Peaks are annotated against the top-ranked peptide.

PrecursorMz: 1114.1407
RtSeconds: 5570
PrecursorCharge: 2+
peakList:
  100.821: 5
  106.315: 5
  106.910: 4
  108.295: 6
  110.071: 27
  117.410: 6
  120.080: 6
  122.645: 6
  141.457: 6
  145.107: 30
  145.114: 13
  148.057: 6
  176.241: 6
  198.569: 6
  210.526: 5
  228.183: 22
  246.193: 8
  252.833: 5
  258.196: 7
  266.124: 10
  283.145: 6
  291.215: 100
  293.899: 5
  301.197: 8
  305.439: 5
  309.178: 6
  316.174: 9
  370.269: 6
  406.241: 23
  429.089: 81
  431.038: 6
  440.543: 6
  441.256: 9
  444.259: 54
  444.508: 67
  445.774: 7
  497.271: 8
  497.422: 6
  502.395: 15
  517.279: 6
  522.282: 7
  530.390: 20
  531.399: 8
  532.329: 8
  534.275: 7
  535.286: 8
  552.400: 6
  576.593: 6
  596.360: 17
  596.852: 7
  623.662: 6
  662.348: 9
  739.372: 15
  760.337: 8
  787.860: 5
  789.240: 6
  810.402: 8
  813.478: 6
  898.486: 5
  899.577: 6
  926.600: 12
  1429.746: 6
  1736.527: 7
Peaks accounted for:
ion	m/z
y1	291.215
y2	406.241
y3	535.286
y5	739.372
y6	810.402
b1	258.196
b2	530.390
b6	926.600
b8++	596.360
y3-H2O	517.279
a2	502.395
immonium H	110.071
immonium F	120.080
First choice: (+144.10)-LK(+144.10)PEGLHQLLAGFEDK(+144.10) (confident)
Chemical formula: C94[13C]9H167N24[15N]3O27 | Theoretical neutral mass: 2226.2738 Da | Precursor mass error: -3.1 ppm | Intensity explained: 32% | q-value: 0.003 | Protein: Inosine triphosphate pyrophosphatase (ITPA, Q9BY32) | Species: Homo sapiens | Measured neutral mass: 2226.267 Da

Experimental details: Material from Homo sapiens was analysed. Experimental condition: strain: HCT116; material: cells; health: colorectal cancer; itraq mix: metastatic clone (116, 117) vs non-metastatic parent clone (114, 115). Proteins were digested with trypsin. What were the spectra measured on? LTQ Orbitrap Velos.